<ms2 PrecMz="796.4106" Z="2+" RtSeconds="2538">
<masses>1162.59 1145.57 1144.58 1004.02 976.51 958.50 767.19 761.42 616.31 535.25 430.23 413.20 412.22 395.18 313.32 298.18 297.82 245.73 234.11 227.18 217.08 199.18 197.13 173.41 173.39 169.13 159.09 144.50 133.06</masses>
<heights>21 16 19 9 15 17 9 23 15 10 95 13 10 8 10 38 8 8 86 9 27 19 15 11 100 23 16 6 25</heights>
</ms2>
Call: LLTGYNVNTWPVTN
Confidence: highly likely
Next best: -
Modified residues: none | Share of listed intensity explained: 74% | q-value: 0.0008 | Protein's organism: Ferrimicrobium acidiphilum | Observed mass: 1590.807 Da
Ion assignments: y1 +N (133.06), y2 +T (234.11), y4 +PV (430.23), y5 +W (616.31), b2 +LL (227.18), b7 (761.42), b9 +NT (976.51), b10 +W (1162.59), y2-NH3 (217.08), y4-H2O (412.22), y4-NH3 (413.20), b9-H2O (958.50), b10-H2O (1144.58), b10-NH3 (1145.57), a2 (199.18), int PV-CO (169.13), int PV (197.13), int PVT (298.18), Imm-W (159.09)

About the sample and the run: The origin of the sample is Ferrimicrobium acidiphilum DSM 19497. Sample details: run type: fraction series; strain: DSM 19497; material: cells; fraction: basic reverse phase fraction 02. The protease used was trypsin. Fragmentation was carried out by HCD, with Orbitrap Fusion as the instrument.